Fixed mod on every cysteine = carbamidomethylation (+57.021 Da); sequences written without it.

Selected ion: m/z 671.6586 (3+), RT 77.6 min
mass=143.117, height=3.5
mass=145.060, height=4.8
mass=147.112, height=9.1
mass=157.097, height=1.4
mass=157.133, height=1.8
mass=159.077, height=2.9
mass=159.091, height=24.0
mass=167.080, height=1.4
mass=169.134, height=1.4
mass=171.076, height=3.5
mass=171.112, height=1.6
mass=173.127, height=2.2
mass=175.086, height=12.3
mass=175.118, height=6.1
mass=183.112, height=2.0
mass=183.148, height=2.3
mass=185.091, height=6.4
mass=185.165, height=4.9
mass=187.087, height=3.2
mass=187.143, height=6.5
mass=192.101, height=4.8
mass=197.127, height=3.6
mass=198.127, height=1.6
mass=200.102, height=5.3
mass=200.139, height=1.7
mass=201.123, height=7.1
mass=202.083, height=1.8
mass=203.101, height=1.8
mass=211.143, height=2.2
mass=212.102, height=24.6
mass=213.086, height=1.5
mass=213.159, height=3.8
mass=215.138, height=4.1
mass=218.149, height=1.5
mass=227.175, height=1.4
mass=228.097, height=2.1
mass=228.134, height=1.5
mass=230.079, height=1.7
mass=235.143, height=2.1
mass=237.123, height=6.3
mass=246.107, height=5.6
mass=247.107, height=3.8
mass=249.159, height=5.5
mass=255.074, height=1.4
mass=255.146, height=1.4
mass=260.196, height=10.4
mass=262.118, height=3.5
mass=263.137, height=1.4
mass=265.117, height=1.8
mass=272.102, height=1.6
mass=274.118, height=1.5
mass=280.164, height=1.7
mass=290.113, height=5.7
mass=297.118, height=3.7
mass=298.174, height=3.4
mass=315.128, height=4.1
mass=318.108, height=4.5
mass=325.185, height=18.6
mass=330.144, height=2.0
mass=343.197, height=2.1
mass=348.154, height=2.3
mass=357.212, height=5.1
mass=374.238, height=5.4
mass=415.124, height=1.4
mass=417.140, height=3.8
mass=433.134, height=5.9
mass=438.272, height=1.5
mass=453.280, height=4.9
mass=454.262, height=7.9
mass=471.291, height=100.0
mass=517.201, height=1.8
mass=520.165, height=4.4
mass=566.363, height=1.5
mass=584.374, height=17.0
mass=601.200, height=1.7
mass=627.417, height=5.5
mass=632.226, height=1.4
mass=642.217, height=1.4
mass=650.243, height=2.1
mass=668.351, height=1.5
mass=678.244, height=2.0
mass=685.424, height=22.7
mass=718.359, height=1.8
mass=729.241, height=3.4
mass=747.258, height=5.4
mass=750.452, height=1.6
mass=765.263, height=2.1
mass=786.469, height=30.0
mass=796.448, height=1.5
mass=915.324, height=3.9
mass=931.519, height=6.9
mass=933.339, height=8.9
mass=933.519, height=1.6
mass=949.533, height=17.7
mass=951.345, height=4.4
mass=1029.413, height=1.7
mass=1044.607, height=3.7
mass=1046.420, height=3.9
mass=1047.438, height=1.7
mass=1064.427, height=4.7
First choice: SGTSW(+15.99)DDWLYTTLPNLK (prob. 0.75)
Neutral mass: 2011.954 Da
Annotated peaks: 145.060 is b2+, 147.112 is y1+, 159.077 is internal-GT, 159.091 is imm. W, 183.148 is internal-LP-CO, 185.091 is internal-TT-H2O, 187.143 is internal-TL-CO, 197.127 is internal-TL-H2O, 200.139 is internal-NL-CO, 203.101 is internal-TT, 211.143 is internal-LP, 212.102 is internal-PN, 215.138 is internal-TL, 228.097 is b3-H2O+, 228.134 is internal-NL, 237.123 is internal-YT-CO, 246.107 is b3+, 247.107 is internal-YT-H2O, 260.196 is y2+, 262.118 is internal-SW(+15.99)-CO, 265.117 is internal-YT, 272.102 is internal-SW(+15.99)-H2O, 290.113 is internal-SW(+15.99), 315.128 is b4-H2O+, 318.108 is internal-W(+15.99)D, 325.185 is internal-LPN, 357.212 is y3-NH3+, 374.238 is y3+, 417.140 is internal-DDW, 433.134 is internal-W(+15.99)DD, 438.272 is internal-LPNL, 453.280 is y4-H2O+, 454.262 is y4-NH3+, 471.291 is y4+, 517.201 is b5-H2O+, 520.165 is internal-SW(+15.99)DD, 584.374 is y5+, 632.226 is b6-H2O+, 650.243 is b6+, 685.424 is y6+, 747.258 is b7-H2O+, 765.263 is b7+, 786.469 is y7+, 931.519 is y8-H2O+, 933.339 is b8-H2O+, 949.533 is y8+, 951.345 is b8+, 1044.607 is y9-H2O+, 1046.420 is b9-H2O+, 1064.427 is b9+

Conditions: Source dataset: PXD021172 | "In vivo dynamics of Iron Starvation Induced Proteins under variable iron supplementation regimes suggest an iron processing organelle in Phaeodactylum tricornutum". Source organism: Phaeodactylum tricornutum. Experimental condition: material: cells. Proteins were digested with trypsin. The mass spectrometer used for acquisition was Q Exactive Plus.